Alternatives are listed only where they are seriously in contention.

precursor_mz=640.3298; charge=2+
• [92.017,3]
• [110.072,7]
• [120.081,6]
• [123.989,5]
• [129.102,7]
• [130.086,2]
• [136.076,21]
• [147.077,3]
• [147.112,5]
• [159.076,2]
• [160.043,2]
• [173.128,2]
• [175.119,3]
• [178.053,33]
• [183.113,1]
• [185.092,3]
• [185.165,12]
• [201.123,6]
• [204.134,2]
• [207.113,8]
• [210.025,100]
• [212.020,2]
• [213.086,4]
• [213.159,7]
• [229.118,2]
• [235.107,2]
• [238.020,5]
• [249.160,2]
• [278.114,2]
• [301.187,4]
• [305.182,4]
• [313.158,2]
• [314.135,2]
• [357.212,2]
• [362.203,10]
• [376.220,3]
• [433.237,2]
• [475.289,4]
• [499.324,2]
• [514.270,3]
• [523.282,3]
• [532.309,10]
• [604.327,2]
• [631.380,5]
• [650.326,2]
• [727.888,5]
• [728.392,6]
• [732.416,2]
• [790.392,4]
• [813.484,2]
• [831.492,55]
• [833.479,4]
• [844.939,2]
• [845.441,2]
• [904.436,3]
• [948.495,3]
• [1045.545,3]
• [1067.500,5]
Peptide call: AYPDTTVVANTK [99%]
Mods: none
Chemical formula: C56H90N14O20
Calculated mass: 1278.6456 Da
Mass error: -0.4 ppm
Observed mass: 1278.645 Da
Residues the ladder does not order: A1-Y2, N10-T11
Peak identities:
mz,ion
136.076,Imm-Y
532.309,y_5
362.203,y_3
207.113,a_2
129.102,y_1-H2O
631.380,y_6
147.112,y_1
833.479,y_8
523.282,y_10²⁺
948.495,y_9
1045.545,y_10
514.270,y_10-H2O²⁺
433.237,y_4
130.086,y_1-NH3
314.135,int(PDT)
732.416,y_7
235.107,b_2

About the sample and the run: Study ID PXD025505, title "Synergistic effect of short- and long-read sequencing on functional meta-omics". Recorded for this sample: organism: human gut metagenome; material: feces; clinical group: healthy; extract: protein fraction from sequential DNA/RNA/protein extraction, in-gel tryptic digest. For digestion, trypsin was used. Spectrometer: Q Exactive HF.